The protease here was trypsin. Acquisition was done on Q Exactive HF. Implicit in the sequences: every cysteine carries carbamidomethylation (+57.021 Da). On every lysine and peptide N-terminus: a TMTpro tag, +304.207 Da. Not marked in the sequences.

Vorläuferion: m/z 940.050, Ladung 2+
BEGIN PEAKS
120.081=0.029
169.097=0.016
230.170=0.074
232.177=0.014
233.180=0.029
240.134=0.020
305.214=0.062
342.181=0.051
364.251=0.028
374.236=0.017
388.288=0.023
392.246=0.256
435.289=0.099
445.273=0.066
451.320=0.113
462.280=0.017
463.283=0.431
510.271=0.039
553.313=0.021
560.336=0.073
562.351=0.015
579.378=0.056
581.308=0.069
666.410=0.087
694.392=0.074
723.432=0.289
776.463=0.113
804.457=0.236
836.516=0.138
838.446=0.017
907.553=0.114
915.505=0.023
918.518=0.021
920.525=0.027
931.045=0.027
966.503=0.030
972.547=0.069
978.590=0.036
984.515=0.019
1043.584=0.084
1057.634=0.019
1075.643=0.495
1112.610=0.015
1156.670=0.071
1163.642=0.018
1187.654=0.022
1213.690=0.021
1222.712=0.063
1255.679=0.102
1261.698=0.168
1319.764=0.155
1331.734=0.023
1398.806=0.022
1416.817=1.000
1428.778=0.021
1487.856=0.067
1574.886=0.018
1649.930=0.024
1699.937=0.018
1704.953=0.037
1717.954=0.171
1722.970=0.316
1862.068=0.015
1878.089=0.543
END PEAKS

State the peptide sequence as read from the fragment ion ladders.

The precursor's neutral mass is 1878.085 Da, given m/z 940.050 and charge 2+.

y series from the C-terminal end, starting value H2O + H+ (19.018):
y1 451.320: +432.302 = K(+304.21)
y2 579.378: +128.058 = Q
y3 666.410: +87.032 = S
y4 723.432: +57.022 = G
y5 836.516: +113.084 = L/I
y6 907.553: +71.037 = A
y7 978.590: +71.037 = A
y8 1075.643: +97.053 = P
y9 1222.712: +147.069 = F
y10 1319.764: +97.052 = P
y11 1416.817: +97.053 = P
y12 1487.856: +71.039 = A
Last y ion to whole peptide (MH+): 391.24 = S with the terminal +304.21

Stepping through the b ions from the N-terminus, beginning from a proton (1.007):
b1 392.246: +391.239 = S with the terminal +304.21
b2 463.283: +71.037 = A
b3 560.336: +97.053 = P
b5 804.457: +244.121 = maybe F + P, or L/I + M; order not shown
b7 972.547: +168.090 = maybe A + P; order not shown
b8 1043.584: +71.037 = A
b9 1156.670: +113.086 = L/I
b10 1213.690: +57.020 = G
b12 1428.778: +215.088 = maybe N + T, or Q + S; order not shown
Last b ion to MH+ minus water: 432.30 = K(+304.21)

Record: peptide SAPPFPAAIGSQK, matched; mass 1878.086 Da, calculated. Telling L from I takes more than these masses.

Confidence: 99%
Ions assigned:
ion	m/z
y1	451.320
y2	579.378
y3	666.410
y4	723.432
y5	836.516
y6	907.553
y7	978.590
y8	1075.643
y9	1222.712
y10	1319.764
y11	1416.817
y12	1487.856
b1	392.246
b2	463.283
b3	560.336
b5	804.457
b7	972.547
b8	1043.584
b9	1156.670
b10	1213.690
b12	1428.778
y2-NH3	562.351
y8-H2O	1057.634
y11-H2O	1398.806
b2-H2O	445.273
a1	364.251
a2	435.289
a5	776.463
prec-H2O(2+)	931.045
internal AP	169.097
internal PAA	240.134
internal PPF	342.181
internal PPFPA	510.271
internal PPFPAA	581.308
immonium F	120.081
tag ion	305.214